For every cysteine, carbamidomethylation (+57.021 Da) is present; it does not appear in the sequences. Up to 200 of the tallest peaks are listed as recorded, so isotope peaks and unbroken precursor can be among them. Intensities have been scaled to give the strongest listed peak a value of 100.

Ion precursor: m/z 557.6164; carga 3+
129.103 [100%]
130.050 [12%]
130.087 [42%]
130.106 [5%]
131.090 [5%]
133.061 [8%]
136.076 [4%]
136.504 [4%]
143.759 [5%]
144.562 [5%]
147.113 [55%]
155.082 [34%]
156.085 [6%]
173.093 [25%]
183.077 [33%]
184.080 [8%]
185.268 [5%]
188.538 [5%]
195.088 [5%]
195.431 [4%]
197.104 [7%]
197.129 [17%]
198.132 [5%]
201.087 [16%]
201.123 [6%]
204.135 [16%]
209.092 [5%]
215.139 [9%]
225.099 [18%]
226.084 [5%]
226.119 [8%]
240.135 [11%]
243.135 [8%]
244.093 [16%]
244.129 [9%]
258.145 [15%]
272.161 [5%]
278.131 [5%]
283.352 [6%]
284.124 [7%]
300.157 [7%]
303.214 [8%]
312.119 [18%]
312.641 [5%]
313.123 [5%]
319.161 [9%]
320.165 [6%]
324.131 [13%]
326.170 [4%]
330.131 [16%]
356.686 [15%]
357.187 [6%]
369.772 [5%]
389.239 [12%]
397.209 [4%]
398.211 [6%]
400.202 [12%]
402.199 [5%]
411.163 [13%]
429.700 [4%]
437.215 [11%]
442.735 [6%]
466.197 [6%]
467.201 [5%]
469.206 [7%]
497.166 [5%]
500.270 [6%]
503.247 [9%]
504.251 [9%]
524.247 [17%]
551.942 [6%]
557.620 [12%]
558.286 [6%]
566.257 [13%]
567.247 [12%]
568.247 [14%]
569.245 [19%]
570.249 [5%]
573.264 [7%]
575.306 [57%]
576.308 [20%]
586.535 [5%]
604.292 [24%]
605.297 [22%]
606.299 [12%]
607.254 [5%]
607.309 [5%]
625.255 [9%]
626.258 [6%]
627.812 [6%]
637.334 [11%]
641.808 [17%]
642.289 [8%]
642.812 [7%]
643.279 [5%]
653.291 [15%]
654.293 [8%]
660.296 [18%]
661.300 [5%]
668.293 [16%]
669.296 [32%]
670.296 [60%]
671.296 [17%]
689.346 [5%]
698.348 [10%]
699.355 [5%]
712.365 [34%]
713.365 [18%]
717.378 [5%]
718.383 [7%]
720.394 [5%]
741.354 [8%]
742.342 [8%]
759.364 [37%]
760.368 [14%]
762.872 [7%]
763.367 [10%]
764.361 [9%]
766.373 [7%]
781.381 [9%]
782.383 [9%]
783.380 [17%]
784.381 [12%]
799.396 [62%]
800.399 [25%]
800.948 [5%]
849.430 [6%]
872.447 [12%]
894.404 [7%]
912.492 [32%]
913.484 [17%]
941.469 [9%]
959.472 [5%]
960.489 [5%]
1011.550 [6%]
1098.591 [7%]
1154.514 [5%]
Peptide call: KDQNSSVLSHGELEK
How sure: very strong, 99%
Runners-up: none in contention
Mods: none | Calculated mass: 1669.8271 Da | Error: +0.1 ppm | Share of listed intensity explained: 49% | Source protein: Myosin-9 (LOC127357124, A0A8C4IEF8) | Position in protein: 200-214 | Taxon: Dicentrarchus labrax | Neutral mass: 1669.827 Da
Ion assignments: 129.103 (y1-H2O+); 799.396 (y7+); 575.306 (y5+); 147.113 (y1+); 130.087 (y1-NH3+); 759.364 (b7+); 712.365 (y6+); 800.399 (y7+ M+1); 576.308 (y5+ M+1); 660.296 (b6+); 225.099 (internal-SH); 713.365 (y6+ M+1); 641.808 (b12++); 244.093 (internal-DQ); 258.145 (y2-H2O+); 356.686 (y6++); 760.368 (b7+ M+1); 411.163 (internal-SHGE); 324.131 (internal-HGE); 872.447 (b8+); 389.239 (y3+); 557.620 (p+++); 400.202 (y7++); 437.215 (internal-HGEL); 763.367 (y14-NH3++); 698.348 (b13++); 941.469 (b9-H2O+); 781.381 (y7-H2O+); 244.129 (b2+); 215.139 (internal-EL-CO); 782.383 (y7-H2O+ M+1); 642.289 (b6-H2O+); 226.119 (b2-H2O+); 243.135 (internal-EL); 741.354 (b7-H2O+); 742.342 (b7-NH3+); 573.264 (b5+); 1098.591 (y10+); 762.872 (b14++); 469.206 (b4-NH3+); 300.157 (internal-GEL); 197.104 (internal-SH-CO); 357.187 (y6++ M+1); 1011.550 (y9+); 500.270 (y4-H2O+); 551.942 (p-NH3+++); 201.123 (internal-LS); 689.346 (b13-H2O++); 195.088 (internal-HG); 130.106 (y1-H2O+ M+1); 661.300 (b6+ M+1); 131.090 (y1-NH3+ M+1); 278.131 (b5-H2O++)

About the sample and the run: The sample was taken from Dicentrarchus labrax. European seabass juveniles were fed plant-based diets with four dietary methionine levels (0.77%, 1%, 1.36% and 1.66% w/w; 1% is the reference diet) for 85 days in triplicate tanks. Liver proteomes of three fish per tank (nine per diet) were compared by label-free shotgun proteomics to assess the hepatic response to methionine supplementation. Recorded for this sample: material: liver; time: 85 days of feeding. The sample was digested using trypsin. The instrument in this experiment was Q Exactive.